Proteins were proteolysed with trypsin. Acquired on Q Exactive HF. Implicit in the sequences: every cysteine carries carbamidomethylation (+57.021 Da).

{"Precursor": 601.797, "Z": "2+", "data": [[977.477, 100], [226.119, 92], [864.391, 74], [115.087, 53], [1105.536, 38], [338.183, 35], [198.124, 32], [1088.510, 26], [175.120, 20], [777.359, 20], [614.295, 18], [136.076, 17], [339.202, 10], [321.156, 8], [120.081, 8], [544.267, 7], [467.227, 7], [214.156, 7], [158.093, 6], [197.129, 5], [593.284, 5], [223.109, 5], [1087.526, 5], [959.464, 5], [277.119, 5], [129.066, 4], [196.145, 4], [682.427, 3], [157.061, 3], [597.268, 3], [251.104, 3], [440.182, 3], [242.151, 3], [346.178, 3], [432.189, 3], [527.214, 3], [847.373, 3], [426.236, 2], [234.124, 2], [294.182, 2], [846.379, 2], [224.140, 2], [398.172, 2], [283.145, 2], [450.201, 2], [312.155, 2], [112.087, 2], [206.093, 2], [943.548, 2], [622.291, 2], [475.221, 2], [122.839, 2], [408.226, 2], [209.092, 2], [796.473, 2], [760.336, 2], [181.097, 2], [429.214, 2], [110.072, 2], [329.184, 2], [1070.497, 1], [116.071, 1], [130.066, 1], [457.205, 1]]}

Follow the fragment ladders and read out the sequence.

The precursor, m/z 601.797 with charge state 2+, has neutral mass 1201.579 Da.

y series, read from the C-terminus, starting from water plus a proton (19.018):
y1 175.120: +156.102 = R
y2 338.183: +163.063 = Y
y3 467.227: +129.044 = E
y4 614.295: +147.068 = F
y5 777.359: +163.064 = Y
y6 864.391: +87.032 = S
y7 977.477: +113.086 = L/I
y8 1105.536: +128.059 = Q
MH+ - last y ion: 97.05 = P

b ions, from the N-terminus, starting at a proton (1.007):
b2 226.119: +225.112 = a gap, perhaps P + Q
b3 339.202: +113.083 = L/I
b4 426.236: +87.034 = S

Answer: the peptide is PQLSYFEYR, with calculated mass 1201.577 Da. The masses do not tell L from I, so that choice is not read from the ladders.

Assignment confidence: 99%
Fragment assignments:
112.087	imm R-NH3
120.081	imm F
136.076	imm Y
158.093	y(1)-NH3
175.120	y(1)
198.124	a(2)
209.092	b(2)-NH3
214.156	int QL-CO
223.109	int SY-CO
226.119	b(2)
242.151	int QL
251.104	int SY
277.119	int FE
321.156	y(2)-NH3
329.184	int QLS
338.183	y(2)
339.202	b(3)
398.172	int SYF
408.226	b(4)-H2O
426.236	b(4)
440.182	int YFE
450.201	y(3)-NH3
467.227	y(3)
527.214	int SYFE
544.267	y(8)-H2O++
593.284	precursor-NH3++
597.268	y(4)-NH3
614.295	y(4)
760.336	y(5)-NH3
777.359	y(5)
846.379	y(6)-H2O
864.391	y(6)
959.464	y(7)-H2O
977.477	y(7)
1087.526	y(8)-H2O
1088.510	y(8)-NH3
1105.536	y(8)